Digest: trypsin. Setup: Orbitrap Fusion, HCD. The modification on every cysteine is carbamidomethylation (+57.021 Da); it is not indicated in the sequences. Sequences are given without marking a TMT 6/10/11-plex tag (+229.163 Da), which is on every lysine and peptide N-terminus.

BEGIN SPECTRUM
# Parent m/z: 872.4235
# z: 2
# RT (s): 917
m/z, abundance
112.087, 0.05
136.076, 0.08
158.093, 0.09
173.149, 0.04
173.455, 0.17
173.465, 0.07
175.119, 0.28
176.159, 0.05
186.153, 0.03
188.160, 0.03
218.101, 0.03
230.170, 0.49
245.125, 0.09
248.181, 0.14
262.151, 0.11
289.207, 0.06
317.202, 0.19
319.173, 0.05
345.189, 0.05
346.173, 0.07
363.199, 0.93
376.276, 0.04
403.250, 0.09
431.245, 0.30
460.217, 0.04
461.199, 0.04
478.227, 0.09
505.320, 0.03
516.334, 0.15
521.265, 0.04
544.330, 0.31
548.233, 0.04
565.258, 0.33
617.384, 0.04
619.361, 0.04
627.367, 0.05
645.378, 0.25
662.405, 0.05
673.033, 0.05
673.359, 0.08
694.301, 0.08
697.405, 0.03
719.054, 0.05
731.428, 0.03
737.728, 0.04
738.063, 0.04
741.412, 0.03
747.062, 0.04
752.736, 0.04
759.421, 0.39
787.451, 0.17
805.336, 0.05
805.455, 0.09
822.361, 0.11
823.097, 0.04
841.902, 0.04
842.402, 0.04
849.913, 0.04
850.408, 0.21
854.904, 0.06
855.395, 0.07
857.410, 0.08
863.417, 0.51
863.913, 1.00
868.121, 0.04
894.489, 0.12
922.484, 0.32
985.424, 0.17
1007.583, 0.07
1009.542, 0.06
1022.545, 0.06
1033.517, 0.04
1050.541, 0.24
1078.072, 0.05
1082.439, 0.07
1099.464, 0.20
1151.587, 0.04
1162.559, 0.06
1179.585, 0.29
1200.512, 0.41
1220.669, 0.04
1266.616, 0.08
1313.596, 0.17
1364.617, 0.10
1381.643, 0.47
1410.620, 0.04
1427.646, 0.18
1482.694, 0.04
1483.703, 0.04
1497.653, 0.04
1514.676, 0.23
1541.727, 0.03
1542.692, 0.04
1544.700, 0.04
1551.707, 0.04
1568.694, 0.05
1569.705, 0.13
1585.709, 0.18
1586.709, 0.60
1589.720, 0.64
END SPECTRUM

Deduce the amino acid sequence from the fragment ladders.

Precursor m/z = 872.4235, charge = 2+, neutral mass = 1742.832 Da.

Stepping through the y ions from the C-terminus, beginning from water plus a proton (19.018):
y1 175.119: +156.101 = R
y2 262.151: +87.032 = S
y3 363.199: +101.048 = T
y4 478.227: +115.028 = maybe D
y5 565.258: +87.031 = S
y6 694.301: +129.043 = E
y7 822.361: +128.060 = Q
y8 985.424: +163.063 = Y
y9 1099.464: +114.040 = N
y10 1200.512: +101.048 = T
y11 1313.596: +113.084 = L/I
y12 1427.646: +114.050 = N
Subtracting the last y ion from MH+: 316.19 = S with the terminal +229.16

b ions in order from the N-terminus, measured from a proton (1.007):
b1 317.202: +316.195 = S with the terminal +229.16
b2 431.245: +114.043 = N
b3 544.330: +113.085 = L/I
b4 645.378: +101.048 = T
b5 759.421: +114.043 = N
b6 922.484: +163.063 = Y
b7 1050.541: +128.057 = Q
b8 1179.585: +129.044 = E
b9 1266.616: +87.031 = S
b10 1381.643: +115.027 = maybe D
b11 1482.694: +101.051 = T
Last b ion to MH+ minus water: 243.14 = a mass that would fit R + S

That gives SNLTNYQES[gap 115.027]TSR; these steps do not settle the rest. Mass does not tell L from I, so L stands for either.

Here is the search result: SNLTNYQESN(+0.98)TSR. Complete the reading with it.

Gap 115.027 -> N(+0.98) (115.027)
Its calculated mass is 1742.827 Da, and the precursor gives 1742.832.

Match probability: 0.99
Identified fragments: 112.087 [imm(R-NH3)]; 136.076 [imm(Y)]; 158.093 [y1-NH3]; 175.119 [y1]; 230.170 [tag ion]; 245.125 [y2-NH3]; 262.151 [y2]; 289.207 [a1]; 317.202 [b1]; 345.189 [y3-H2O]; 346.173 [y3-NH3]; 363.199 [y3]; 403.250 [a2]; 431.245 [b2]; 460.217 [y4-H2O]; 461.199 [y4-NH3]; 478.227 [y4]; 516.334 [a3]; 544.330 [b3]; 548.233 [y5-NH3]; 565.258 [y5]; 617.384 [a4]; 627.367 [b4-H2O]; 645.378 [b4]; 694.301 [y6]; 731.428 [a5]; 741.412 [b5-H2O]; 759.421 [b5]; 805.336 [y7-NH3]; 822.361 [y7]; 863.417 [precursor-H2O²⁺]; 863.913 [precursor-NH3²⁺]; 894.489 [a6]; 922.484 [b6]; 985.424 [y8]; 1022.545 [a7]; 1033.517 [b7-NH3]; 1050.541 [b7]; 1082.439 [y9-NH3]; 1099.464 [y9]; 1151.587 [a8]; 1162.559 [b8-NH3]; 1179.585 [b8]; 1200.512 [y10]; 1266.616 [b9]; 1313.596 [y11]; 1364.617 [b10-NH3]; 1381.643 [b10]; 1410.620 [y12-NH3]; 1427.646 [y12]; 1482.694 [b11]; 1483.703 [b11 iso1]; 1551.707 [b12-H2O]